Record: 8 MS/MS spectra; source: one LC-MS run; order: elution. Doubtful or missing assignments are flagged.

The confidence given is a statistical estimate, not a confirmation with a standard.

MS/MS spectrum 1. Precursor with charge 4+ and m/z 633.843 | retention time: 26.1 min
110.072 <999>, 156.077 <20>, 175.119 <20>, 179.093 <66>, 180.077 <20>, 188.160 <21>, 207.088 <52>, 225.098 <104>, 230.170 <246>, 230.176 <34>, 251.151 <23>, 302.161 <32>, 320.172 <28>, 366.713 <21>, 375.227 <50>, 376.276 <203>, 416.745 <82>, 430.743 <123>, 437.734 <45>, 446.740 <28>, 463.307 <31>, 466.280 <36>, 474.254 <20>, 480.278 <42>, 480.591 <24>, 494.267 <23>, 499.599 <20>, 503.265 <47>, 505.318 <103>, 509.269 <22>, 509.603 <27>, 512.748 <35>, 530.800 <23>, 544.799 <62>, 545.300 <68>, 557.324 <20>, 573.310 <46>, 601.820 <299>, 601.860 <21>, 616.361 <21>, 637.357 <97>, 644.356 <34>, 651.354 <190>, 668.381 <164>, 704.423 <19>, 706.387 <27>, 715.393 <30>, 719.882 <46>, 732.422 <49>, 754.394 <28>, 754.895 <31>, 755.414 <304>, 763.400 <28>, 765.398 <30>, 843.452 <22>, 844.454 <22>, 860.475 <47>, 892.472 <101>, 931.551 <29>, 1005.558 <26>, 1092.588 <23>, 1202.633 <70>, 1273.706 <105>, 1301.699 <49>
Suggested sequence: [+229.1629]-RTSSAQVEGGVHSLHSYEK[+229.1629] selected as M+2
Assignment confidence: near certain, 99%
Protein's organism: Homo sapiens; Neutral mass: 2531.343 Da (M+2 peak)
Fragment ions: 110.072 imm H; 755.414 y4+; 601.820 b10++; 230.170 whole tag; 376.276 y1+; 651.354 b11++; 668.381 y3+; 430.743 b6++; 1273.706 a11+; 225.098 internal-HS; 505.318 y2+; 892.472 y5+; 1202.633 b10+; 545.300 b8++ isotope; 544.799 b8++; 207.088 internal-HS-H2O; 732.422 b5+; 1301.699 b11+; 860.475 b6+; 719.882 b12++; 573.310 b9++; 437.734 y5-H2O++; 480.278 b7++; 644.356 b4-NH3+; 754.895 b13-H2O++ isotope; 715.393 b5-NH3+; 446.740 y5++; 763.400 b13++; 754.394 b13-H2O++; 509.603 b13+++ isotope; 1005.558 y6+; 1092.588 y7+; 251.151 internal-LH; 509.269 b13+++; 844.454 b6-NH3+ isotope; 843.452 b6-NH3+; 366.713 b5++; 557.324 b3-NH3+; 704.423 a5+

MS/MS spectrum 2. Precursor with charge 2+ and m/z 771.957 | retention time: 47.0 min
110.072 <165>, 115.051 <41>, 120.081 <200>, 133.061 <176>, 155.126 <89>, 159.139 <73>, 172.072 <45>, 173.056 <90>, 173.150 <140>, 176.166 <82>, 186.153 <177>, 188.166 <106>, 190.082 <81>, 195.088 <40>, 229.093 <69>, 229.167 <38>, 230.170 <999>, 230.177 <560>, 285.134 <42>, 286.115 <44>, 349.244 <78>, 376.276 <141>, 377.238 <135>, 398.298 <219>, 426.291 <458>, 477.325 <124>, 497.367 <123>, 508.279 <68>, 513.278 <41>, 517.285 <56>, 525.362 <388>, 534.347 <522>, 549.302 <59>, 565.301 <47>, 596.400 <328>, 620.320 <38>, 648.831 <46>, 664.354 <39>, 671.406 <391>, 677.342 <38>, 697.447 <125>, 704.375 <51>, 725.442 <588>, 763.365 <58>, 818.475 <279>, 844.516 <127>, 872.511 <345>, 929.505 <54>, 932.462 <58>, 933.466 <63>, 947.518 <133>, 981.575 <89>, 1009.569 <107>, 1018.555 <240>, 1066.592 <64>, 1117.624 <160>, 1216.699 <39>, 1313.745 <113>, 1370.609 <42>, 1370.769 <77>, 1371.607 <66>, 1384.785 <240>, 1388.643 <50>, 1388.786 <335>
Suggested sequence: [+229.1629]-PVVAEFHGTK[+229.1629]
Assignment confidence: near certain, 99%
Protein's organism: Bos taurus; Neutral mass: 1541.899 Da
Fragment ions: 230.170 whole tag; 725.442 b5+; 534.347 y3+; 426.291 b2+; 671.406 y4+; 525.362 b3+; 872.511 b6+; 596.400 b4+; 818.475 y5+; 1018.555 y7+; 398.298 a2+; 120.081 imm F; 110.072 imm H; 1117.624 y8+; 376.276 y1+; 947.518 y6+; 844.516 a6+; 697.447 a5+; 477.325 y2+; 497.367 a3+; 1009.569 b7+; 981.575 a7+; 1066.592 b8+; 929.505 y6-H2O+; 285.134 internal-FH; 195.088 internal-HG; 1216.699 y9+

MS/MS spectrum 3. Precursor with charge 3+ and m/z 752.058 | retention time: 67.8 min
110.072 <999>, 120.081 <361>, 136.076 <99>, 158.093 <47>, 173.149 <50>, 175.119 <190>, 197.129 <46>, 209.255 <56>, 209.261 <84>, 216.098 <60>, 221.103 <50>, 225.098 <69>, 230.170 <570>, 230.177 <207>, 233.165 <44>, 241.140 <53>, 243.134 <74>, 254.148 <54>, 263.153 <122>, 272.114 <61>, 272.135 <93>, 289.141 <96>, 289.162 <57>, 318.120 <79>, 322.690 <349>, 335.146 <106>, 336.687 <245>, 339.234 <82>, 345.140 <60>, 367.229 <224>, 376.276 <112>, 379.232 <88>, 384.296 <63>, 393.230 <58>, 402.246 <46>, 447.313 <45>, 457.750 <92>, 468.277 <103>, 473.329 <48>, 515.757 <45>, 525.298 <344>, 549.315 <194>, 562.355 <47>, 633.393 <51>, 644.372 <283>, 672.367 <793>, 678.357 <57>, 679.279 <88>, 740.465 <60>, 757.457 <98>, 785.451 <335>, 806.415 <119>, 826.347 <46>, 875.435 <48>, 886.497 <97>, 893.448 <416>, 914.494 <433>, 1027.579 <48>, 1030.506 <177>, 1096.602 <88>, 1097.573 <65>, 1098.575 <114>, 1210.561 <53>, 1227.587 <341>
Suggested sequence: [+229.1629]-HTGFLEIS[-18.0106]QHSQEFINR
Assignment confidence: very likely, 90%
Protein's organism: Homo sapiens; Neutral mass: 2253.152 Da
Fragment ions: 110.072 imm H; 672.367 b4+; 230.170 whole tag; 914.494 b6+; 893.448 y7+; 120.081 imm F; 525.298 b3+; 1227.587 y10+; 785.451 b5+; 644.372 a4+; 336.687 b4++; 367.229 b1+; 549.315 y4+; 175.119 y1+; 1030.506 y8+; 263.153 b3++; 806.415 y6+; 335.146 internal-S[-18.0106]QH; 468.277 b2+; 757.457 a5+; 886.497 a6+; 272.135 y2-NH3+; 457.750 b6++; 1096.602 b8+; 339.234 a1+; 243.134 internal-LE; 225.098 internal-HS; 216.098 internal-SQ; 345.140 internal-SQE; 393.230 b5++; 289.162 y2+; 678.357 y5+; 254.148 b3-H2O++; 1210.561 y10-NH3+; 1027.579 b7+; 875.435 y7-H2O+; 158.093 y1-NH3+; 402.246 y3+; 515.757 y8++

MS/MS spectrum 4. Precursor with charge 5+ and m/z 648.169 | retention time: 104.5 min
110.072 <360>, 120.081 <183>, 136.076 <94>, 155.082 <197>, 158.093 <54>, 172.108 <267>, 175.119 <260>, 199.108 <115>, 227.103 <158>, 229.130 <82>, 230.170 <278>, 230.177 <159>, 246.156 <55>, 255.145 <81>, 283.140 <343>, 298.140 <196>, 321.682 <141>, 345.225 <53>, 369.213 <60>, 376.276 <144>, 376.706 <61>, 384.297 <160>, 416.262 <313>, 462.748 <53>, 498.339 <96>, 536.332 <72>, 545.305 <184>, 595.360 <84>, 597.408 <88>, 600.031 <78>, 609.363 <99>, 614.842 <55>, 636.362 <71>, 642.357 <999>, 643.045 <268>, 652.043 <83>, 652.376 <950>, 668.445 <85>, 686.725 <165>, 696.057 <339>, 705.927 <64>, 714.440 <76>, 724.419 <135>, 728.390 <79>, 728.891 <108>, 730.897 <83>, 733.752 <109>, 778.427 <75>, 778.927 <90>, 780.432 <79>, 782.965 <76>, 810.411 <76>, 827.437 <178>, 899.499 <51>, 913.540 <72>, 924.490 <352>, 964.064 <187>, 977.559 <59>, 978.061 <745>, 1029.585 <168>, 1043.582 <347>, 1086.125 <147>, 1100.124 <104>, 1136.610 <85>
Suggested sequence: [+229.1629]-K[+229.1629]VQQELSRPGMLEMLLPGQPEAVAR selected as M+1
Assignment confidence: near certain, 99%
Protein's organism: Homo sapiens; Neutral mass: 3235.809 Da (M+1 peak)
Fragment ions: 642.357 y6+; 652.376 b13+++; 978.061 b13++; 924.490 y9+; 1043.582 b14++; 283.140 internal-PGQ; 696.057 b14+++; 416.262 y4+; 230.170 whole tag; 175.119 y1+; 155.082 internal-PG; 298.140 internal-PEA; 545.305 y5+; 827.437 y8+; 227.103 internal-PE; 321.682 y6++; 199.108 internal-PE-CO; 733.752 b15+++; 1100.124 b15++; 609.363 b12+++; 229.130 y2-NH3+; 782.965 b10-NH3++; 714.440 b8++; 810.411 y8-NH3+; 913.540 b12++; 536.332 b5++; 705.927 b8-NH3++; 376.706 y7-H2O++; 246.156 y2+; 158.093 y1-NH3+; 345.225 y3+; 462.748 y9++

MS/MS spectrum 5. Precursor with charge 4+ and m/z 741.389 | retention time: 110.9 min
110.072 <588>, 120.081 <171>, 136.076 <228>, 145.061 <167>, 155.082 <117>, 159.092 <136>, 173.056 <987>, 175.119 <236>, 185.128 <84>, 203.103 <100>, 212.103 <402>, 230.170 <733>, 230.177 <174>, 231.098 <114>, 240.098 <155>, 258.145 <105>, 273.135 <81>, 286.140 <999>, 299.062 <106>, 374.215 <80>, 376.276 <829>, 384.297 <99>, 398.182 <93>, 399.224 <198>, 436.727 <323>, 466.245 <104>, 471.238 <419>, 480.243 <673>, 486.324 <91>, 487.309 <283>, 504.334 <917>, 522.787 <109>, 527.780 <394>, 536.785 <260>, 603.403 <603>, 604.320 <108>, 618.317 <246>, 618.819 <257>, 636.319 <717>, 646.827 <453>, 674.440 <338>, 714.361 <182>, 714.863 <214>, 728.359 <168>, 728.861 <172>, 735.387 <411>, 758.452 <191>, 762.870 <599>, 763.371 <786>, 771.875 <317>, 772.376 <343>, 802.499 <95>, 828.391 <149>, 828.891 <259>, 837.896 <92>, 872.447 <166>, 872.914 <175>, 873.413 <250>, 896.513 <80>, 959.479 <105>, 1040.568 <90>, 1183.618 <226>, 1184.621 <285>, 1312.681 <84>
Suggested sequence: [+229.1629]-QYDVHSLYGYSMAIATEQAVQK[+229.1629] selected as M+2
Assignment confidence: near certain, 99%
Protein's organism: Homo sapiens; Neutral mass: 2961.527 Da (M+2 peak)
Fragment ions: 504.334 y2+; 376.276 y1+; 763.371 b11-H2O++ isotope; 230.170 whole tag; 636.319 b3+; 480.243 b6++; 603.403 y3+; 762.870 b11-H2O++; 110.072 imm H; 646.827 b9++; 471.238 b6-H2O++; 735.387 b4+; 527.780 b7-H2O++; 772.376 b11++ isotope; 674.440 y4+; 436.727 b5++; 771.875 b11++; 487.309 y2-NH3+; 536.785 b7++; 828.891 b12-H2O++ isotope; 618.819 b8++ isotope; 873.413 b13++ isotope; 618.317 b8++; 136.076 imm Y; 872.914 b13++; 728.861 b10++ isotope; 728.359 b10++; 872.447 b5+; 828.391 b12-H2O++; 231.098 internal-TE; 959.479 b6+; 203.103 internal-TE-CO; 802.499 y5+; 486.324 y2-H2O+; 185.128 internal-AI

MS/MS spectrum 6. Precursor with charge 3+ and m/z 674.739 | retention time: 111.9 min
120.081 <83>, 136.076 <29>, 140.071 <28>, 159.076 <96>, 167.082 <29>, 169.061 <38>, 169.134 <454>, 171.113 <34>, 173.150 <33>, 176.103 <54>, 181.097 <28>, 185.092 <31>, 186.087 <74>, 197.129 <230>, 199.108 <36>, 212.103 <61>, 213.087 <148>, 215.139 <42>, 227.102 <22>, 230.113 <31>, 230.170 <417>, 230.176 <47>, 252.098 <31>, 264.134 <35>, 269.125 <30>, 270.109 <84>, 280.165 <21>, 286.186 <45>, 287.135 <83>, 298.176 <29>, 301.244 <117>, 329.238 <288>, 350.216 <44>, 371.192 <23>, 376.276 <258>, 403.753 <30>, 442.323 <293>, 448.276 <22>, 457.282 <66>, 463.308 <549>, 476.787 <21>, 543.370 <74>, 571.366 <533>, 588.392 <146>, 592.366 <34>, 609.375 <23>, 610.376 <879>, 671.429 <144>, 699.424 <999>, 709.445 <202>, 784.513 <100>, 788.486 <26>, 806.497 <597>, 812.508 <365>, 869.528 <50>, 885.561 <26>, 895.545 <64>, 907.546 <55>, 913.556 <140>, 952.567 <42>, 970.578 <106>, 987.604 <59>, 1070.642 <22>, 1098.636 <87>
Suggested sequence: [+229.1629]-VIQ[+0.9840]QLEGAFALVFK[+229.1629]
Assignment confidence: toss-up, 40%
Neutral mass: 2021.195 Da
Fragment ions: 699.424 b4+; 571.366 b3+; 230.170 whole tag; 812.508 b5+; 442.323 b2+; 329.238 b1+; 376.276 y1+; 671.429 a4+; 301.244 a1+; 784.513 a5+; 120.081 imm F; 543.370 a3+; 371.192 internal-IQ[+0.9840]Q

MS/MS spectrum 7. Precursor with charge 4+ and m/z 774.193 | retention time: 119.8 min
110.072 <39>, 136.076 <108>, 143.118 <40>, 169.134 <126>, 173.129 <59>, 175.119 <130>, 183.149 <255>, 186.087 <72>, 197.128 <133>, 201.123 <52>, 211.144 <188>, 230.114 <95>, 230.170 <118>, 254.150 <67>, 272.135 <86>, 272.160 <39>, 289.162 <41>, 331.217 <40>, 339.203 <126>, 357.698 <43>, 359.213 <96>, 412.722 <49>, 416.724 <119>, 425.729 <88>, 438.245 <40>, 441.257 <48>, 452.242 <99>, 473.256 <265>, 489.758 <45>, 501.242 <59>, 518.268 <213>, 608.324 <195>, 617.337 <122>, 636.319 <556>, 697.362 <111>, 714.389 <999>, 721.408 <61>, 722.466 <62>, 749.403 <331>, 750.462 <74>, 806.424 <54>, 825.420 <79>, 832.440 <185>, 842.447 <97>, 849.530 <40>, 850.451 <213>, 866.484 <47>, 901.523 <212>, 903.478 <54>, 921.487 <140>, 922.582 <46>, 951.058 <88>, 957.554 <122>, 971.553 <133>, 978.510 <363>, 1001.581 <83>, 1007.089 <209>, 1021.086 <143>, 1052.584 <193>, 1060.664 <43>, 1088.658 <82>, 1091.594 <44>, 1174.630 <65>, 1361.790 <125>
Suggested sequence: [+229.1629]-ENYLTAGLTVGQVRPLVPLQPVTQNR selected as M+1
Assignment confidence: near certain, 99%
Protein's organism: Homo sapiens; Neutral mass: 3092.743 Da (M+1 peak)
Fragment ions: 714.389 y6+; 636.319 b3+; 978.510 b7+; 749.403 b4+; 473.256 b2+; 183.149 internal-PL-CO; 518.268 y4+; 850.451 b5+; 901.523 y16++; 608.324 a3+; 1052.584 y9+; 211.144 internal-PL; 832.440 b5-H2O+; 1021.086 b17++; 921.487 b6+; 971.553 b16++; 197.128 internal-VP; 175.119 y1+; 169.134 internal-VP-CO; 339.203 internal-PLQ; 1361.790 y12+; 617.337 y5+; 230.170 whole tag; 697.362 y6-NH3+; 136.076 imm Y; 842.447 y7+; 359.213 b1+; 230.114 internal-TQ; 951.058 y17++; 272.135 y2-NH3+; 1001.581 y18++; 825.420 y7-NH3+; 186.087 internal-GQ; 254.150 internal-GLT-H2O; 1174.630 b9-H2O+; 721.408 a4+; 173.129 internal-TV-CO; 501.242 y4-NH3+; 903.478 b6-H2O+; 201.123 internal-TV; 412.722 y7-H2O++; 441.257 internal-GQVR; 866.484 b14++; 1091.594 b8+; 357.698 y6++; 289.162 y2+; 331.217 a1+; 272.160 internal-GLT

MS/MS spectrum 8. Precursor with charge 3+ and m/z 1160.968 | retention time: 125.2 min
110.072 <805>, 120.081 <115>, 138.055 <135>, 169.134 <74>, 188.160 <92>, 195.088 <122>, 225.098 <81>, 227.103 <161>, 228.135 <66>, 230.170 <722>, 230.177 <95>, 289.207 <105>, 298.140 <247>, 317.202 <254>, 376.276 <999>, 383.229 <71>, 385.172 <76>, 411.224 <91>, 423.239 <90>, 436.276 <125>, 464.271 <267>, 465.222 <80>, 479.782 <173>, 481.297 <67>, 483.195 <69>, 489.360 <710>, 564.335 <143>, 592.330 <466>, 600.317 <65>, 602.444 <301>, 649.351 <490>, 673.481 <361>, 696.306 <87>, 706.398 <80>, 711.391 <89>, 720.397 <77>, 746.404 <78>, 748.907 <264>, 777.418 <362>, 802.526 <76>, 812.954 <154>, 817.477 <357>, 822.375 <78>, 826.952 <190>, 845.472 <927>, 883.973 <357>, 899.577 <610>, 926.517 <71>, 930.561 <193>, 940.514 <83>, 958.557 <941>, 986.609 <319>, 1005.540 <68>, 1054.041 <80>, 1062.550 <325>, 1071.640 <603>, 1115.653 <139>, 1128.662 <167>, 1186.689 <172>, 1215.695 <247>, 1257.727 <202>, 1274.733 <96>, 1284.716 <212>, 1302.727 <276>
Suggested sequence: [+229.1629]-SFQGPVLIGSSHGGVNIEDVAAESPEAIIK[+229.1629] selected as M+1
Assignment confidence: near certain, 99%
Protein's organism: Homo sapiens; Neutral mass: 3479.882 Da (M+1 peak)
Fragment ions: 376.276 y1+; 958.557 b7+; 845.472 b6+; 110.072 imm H; 230.170 whole tag; 489.360 y2+; 899.577 y6+; 1071.640 b8+; 649.351 b4+; 592.330 b3+; 777.418 b14++; 673.481 y4+; 883.973 b16++; 817.477 a6+; 1062.550 b19++; 986.609 y7+; 602.444 y3+; 1302.727 b11+; 464.271 b2+; 748.907 b13++; 317.202 b1+; 1215.695 b10+; 298.140 internal-PEA; 1284.716 b11-H2O+; 1257.727 y10+; 930.561 a7+; 826.952 b15++; 1186.689 y9+; 1128.662 b9+; 227.103 internal-PE; 564.335 a3+; 1115.653 y8+; 436.276 a2+; 195.088 internal-HG; 120.081 imm F; 289.207 a1+; 1274.733 a11+; 411.224 internal-PEAI; 711.391 b12-H2O++; 940.514 b17++; 225.098 internal-SH; 1054.041 b19-NH3++; 746.404 b5+; 720.397 b12++; 802.526 y5+; 385.172 internal-AESP; 228.135 internal-NI

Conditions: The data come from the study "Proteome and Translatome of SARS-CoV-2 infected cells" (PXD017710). The origin of the sample is Homo sapiens. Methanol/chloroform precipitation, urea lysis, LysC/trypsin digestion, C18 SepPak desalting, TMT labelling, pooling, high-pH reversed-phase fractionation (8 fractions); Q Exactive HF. The sample: run type: fraction series; material: cells; fraction: 7. Peptides were generated by digestion with trypsin. Precursors were fragmented using HCD; instrument: Q Exactive HF.